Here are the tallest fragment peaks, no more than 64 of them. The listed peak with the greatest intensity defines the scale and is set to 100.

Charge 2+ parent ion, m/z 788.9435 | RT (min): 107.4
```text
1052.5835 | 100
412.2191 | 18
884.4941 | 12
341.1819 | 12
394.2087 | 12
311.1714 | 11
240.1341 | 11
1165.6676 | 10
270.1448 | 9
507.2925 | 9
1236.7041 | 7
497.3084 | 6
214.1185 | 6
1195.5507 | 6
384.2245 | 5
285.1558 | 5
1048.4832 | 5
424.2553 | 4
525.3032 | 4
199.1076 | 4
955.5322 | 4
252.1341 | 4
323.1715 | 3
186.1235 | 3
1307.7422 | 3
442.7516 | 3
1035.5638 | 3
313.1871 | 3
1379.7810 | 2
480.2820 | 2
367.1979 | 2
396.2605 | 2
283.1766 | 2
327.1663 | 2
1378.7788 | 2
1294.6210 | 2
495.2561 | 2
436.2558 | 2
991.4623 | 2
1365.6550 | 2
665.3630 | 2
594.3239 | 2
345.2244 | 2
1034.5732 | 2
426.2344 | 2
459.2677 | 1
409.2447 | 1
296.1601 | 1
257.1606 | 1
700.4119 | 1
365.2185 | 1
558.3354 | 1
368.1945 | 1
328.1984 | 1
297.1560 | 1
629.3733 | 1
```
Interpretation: TPAAALPAPSAAVAAAAR, probability 0.99
Calculated mass: 1575.8733 Da; Protein: Membrane protein insertase YidC (yidC, Q8KGG2); Protein's organism: Chlorobaculum tepidum; Neutral mass: 1575.872 Da
Ions assigned: 459.2677 -> y5 | 558.3354 -> y6 | 629.3733 -> y7 | 700.4119 -> y8 | 884.4941 -> y10 | 442.7516 -> y10^2 | 955.5322 -> y11 | 1052.5835 -> y12 | 1165.6676 -> y13 | 1236.7041 -> y14 | 1307.7422 -> y15 | 1378.7788 -> y16 | 199.1076 -> b2 | 270.1448 -> b3 | 341.1819 -> b4 | 412.2191 -> b5 | 525.3032 -> b6 | 1034.5732 -> y12-H2O | 1035.5638 -> y12-NH3 | 252.1341 -> b3-H2O | 323.1715 -> b4-H2O | 394.2087 -> b5-H2O | 507.2925 -> b6-H2O | 313.1871 -> a4 | 497.3084 -> a6 | 240.1341 -> int(PAA) | 311.1714 -> int(PAAA) | 327.1663 -> int(APSA) | 424.2553 -> int(PAAAL) | 426.2344 -> int(PSAAV) | 495.2561 -> int(PAPSAA) | 1379.7810 -> y16 M+1
Apparently also in the isolation window: NVAVFGGGNTAMDAVR [z=2] - 214.1185 -> b2 | 285.1558 -> b3 | 345.2244 -> y3 | 384.2245 -> b4 | 991.4623 -> y10 | 1048.4832 -> y11 | 1195.5507 -> y12 | 1294.6210 -> y13 | 1365.6550 -> y14

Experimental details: The sample was obtained from Chlorobaculum tepidum TLS. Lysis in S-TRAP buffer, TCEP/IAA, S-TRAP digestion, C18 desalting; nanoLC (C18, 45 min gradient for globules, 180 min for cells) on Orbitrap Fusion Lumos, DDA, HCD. Sample details: material: whole cell lysate; time: 40 hours post incubation. Proteolysis: trypsin. The experiment used HCD for fragmentation.